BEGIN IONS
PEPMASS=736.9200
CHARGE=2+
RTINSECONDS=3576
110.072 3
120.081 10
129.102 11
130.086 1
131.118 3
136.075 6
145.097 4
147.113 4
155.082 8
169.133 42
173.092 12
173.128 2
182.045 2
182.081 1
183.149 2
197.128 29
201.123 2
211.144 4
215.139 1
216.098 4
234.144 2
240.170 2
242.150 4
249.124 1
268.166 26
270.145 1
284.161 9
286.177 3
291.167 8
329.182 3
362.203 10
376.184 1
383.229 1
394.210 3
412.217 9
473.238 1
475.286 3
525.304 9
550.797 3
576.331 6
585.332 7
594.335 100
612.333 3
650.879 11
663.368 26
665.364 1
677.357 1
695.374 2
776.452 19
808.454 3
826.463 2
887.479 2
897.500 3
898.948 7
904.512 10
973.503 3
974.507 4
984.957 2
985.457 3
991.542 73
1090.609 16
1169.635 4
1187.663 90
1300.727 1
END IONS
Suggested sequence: ATIPVSQISTIAGSK
Estimated confidence: very strong, 99%
Formula: C64H113N17O22 | Bond coverage: 13 of 14 | Protein: mRNA export factor GLE1 (GLE1, Q53GS7) | Protein positions: 426-440 | Organism: Homo sapiens | Observed mass: 1471.825 Da
Ion assignments: 129.102 y1-H2O | 130.086 y1-NH3 | 145.097 a2 | 147.113 y1 | 155.082 b2-H2O | 169.133 int. PV-CO | 173.092 b2 | 173.128 int. IS-CO | 183.149 int. IP-CO | 197.128 int. PV | 201.123 int. IS | 211.144 int. IP | 215.139 int. TI | 216.098 int. SQ | 234.144 y2 | 242.150 int. QI | 268.166 b3-H2O | 284.161 int. PVS | 286.177 b3 | 291.167 y3 | 329.182 int. SQI | 362.203 y4 | 383.229 b4 | 412.217 int. PVSQ | 475.286 y5 | 525.304 int. PVSQI | 576.331 y6 | 585.332 y12-H2O 2+ | 594.335 y12 2+ | 612.333 int. PVSQIS | 650.879 y13 2+ | 663.368 y7 | 776.452 y8 | 887.479 y9-NH3 | 897.500 b9 | 904.512 y9 | 974.507 y10-NH3 | 991.542 y10 | 1090.609 y11 | 1187.663 y12

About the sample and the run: Taxon: Homo sapiens. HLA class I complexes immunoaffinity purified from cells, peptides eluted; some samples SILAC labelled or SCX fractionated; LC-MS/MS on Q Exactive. Experimental condition: strain: SUP-B15; material: cells; extract: HLA class I bound peptides (immunoprecipitation); method: Q Exactive. Precursors were fragmented using HCD.